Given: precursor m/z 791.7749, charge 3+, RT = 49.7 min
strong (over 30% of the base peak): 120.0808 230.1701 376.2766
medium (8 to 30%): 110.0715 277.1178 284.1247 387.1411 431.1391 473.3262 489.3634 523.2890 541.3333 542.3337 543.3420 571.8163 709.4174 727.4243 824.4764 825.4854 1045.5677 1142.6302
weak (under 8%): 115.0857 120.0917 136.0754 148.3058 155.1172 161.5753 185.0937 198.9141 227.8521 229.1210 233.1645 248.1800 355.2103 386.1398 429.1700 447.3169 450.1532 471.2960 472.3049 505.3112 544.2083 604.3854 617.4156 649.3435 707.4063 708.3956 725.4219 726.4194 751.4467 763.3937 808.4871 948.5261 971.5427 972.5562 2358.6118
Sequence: [+42.0106]-RTVAAPSVFIFPPSDEQLK[+229.1629]
Chance of being right: 0.90
Modifications: acetylation on the N-terminus and a TMT 6/10/11-plex tag on K19; Molecular formula: C107[13C]4H174N25[15N]O31; Intensity explained: 48%; Species: Homo sapiens
Fragment matches: 120.08 -> imm(F), 376.28 -> y1, 230.17 -> intact tag, 571.82 -> y8²⁺, 1142.63 -> y8, 1045.57 -> y7, 824.48 -> b8, 489.36 -> y2, 523.29 -> y7²⁺, 617.42 -> y3, 971.54 -> b9, 948.53 -> y6, 185.09 -> internal-PS

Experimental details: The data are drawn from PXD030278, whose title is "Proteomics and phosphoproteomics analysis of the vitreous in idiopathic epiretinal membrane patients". The material is from Homo sapiens. Experimental condition: material: vitreous humor. Digested with trypsin. The measurements used Orbitrap Exploris 480 as the mass spectrometer and HCD for fragmentation.